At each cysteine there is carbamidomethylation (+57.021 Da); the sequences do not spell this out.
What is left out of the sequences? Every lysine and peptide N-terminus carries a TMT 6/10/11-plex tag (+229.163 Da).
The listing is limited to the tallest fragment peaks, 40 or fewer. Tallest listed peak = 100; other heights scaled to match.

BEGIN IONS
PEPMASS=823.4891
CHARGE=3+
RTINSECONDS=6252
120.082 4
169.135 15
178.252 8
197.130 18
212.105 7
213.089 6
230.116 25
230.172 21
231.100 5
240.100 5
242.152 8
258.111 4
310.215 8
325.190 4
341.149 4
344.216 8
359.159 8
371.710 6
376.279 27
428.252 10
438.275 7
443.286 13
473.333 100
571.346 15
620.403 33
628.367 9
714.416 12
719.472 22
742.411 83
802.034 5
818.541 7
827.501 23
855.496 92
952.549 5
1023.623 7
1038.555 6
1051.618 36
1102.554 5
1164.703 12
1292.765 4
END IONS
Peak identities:
y1 +K	376.28
y2 +P	473.33
y3 +F	620.40
y4 +V	719.47
y5 +V	818.54
b1 +N	344.22
b2 +V	443.29
b3 +Q	571.35
b4 +G	628.37
b5 +N	742.41
b6 +I	855.50
b7 +P	952.55
b8 +V	1051.62
b9 +I	1164.70
b10 +Q	1292.77
a5	714.42
a6	827.50
a8	1023.62
internal PV-CO	169.14
internal PV	197.13
internal QT-H2O	212.11
internal TE-H2O	213.09
internal QT	230.12
internal TE	231.10
internal EQ-H2O	240.10
internal IQ	242.15
internal EQ	258.11
internal IPV	310.22
internal NIP	325.19
internal QTE-H2O	341.15
internal QTE	359.16
internal PVIQ	438.28
immonium F	120.08
cleaved tag	230.17
Assignment: NVQGNIPVIQTEQVVFPK
Assignment confidence: 99%
Could also be: none
Monoisotopic mass: 2467.4204 Da | Error: +10.1 ppm | Intensity explained: 94% | Protein match: pPIWI-RE three-gene island domain-containing protein (Dhaf_0646, B8FVS5)

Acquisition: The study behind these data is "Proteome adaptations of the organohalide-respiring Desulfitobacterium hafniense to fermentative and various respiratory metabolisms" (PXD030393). The biological material was derived from Desulfitobacterium hafniense DCB-2. Sample conditions: strain: DCB-2; material: cells; extract: OFF-Gel peptide fraction; fraction: 07. Protease for the digest: trypsin. Fragmentation: HCD; instrument: Orbitrap Fusion Lumos.